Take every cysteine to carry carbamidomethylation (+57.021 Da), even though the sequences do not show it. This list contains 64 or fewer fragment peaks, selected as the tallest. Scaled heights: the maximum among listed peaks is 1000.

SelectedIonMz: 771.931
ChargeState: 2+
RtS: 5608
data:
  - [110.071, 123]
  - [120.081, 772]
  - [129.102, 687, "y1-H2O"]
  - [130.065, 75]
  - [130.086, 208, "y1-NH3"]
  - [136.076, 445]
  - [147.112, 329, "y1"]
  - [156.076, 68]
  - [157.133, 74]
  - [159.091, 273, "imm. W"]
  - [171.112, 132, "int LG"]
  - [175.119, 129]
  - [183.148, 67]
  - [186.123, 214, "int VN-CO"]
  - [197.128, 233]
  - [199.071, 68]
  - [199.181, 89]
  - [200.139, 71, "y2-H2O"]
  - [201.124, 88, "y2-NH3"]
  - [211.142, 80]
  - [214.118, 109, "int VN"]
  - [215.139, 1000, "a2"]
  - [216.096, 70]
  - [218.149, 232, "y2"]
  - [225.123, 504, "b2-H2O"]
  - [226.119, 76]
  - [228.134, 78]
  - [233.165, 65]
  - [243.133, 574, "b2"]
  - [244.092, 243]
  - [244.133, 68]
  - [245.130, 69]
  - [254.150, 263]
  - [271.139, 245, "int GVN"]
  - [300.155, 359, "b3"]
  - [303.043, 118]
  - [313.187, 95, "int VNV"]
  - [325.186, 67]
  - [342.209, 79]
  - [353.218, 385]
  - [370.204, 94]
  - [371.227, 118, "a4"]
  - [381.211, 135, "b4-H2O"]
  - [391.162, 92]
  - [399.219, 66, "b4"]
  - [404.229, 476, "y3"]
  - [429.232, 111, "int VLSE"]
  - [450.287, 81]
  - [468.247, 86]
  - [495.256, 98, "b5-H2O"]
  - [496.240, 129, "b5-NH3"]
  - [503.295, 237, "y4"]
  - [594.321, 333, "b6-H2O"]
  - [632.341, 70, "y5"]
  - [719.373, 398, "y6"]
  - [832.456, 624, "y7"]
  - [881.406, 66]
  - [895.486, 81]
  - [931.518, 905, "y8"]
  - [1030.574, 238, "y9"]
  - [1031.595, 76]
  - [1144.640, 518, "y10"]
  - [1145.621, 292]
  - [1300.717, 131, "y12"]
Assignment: ELGVNVVLSEVWAK
How sure: near certain, 99%
Calculated monoisotopic mass: 1541.8453 Da; Bond coverage: 12 of 13

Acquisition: Proteins were digested with trypsin. Source instrument: Q Exactive HF.